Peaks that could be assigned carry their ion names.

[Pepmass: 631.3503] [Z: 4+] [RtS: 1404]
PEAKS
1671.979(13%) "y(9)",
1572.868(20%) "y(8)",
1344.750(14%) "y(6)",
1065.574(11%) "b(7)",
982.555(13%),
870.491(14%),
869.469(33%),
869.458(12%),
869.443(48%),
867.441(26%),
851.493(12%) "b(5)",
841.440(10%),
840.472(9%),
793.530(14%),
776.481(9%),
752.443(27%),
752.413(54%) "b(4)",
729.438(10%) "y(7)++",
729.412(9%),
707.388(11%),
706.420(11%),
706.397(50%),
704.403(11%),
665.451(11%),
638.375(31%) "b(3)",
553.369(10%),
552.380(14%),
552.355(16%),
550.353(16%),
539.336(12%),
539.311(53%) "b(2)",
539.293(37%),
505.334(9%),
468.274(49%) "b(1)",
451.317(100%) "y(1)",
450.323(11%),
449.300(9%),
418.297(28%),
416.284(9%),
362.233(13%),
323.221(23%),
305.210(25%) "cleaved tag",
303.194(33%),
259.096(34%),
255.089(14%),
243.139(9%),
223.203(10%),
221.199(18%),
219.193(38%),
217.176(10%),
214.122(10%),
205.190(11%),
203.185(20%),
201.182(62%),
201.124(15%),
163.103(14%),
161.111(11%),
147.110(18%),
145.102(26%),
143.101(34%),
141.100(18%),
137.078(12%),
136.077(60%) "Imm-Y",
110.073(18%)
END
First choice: (itraq8)-YAVNVVDISMENK(itraq8)K(itraq8)
Posterior probability: 99%
Chemical formula: C91[13C]21H188N27[15N]3O32S
Mass error: -24.6 ppm
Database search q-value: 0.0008
Residues the ladder does not order: S9-K13

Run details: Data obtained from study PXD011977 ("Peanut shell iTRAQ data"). The sample under study is from Arachis hypogaea. The protease used was trypsin. The instrument used was TripleTOF 5600.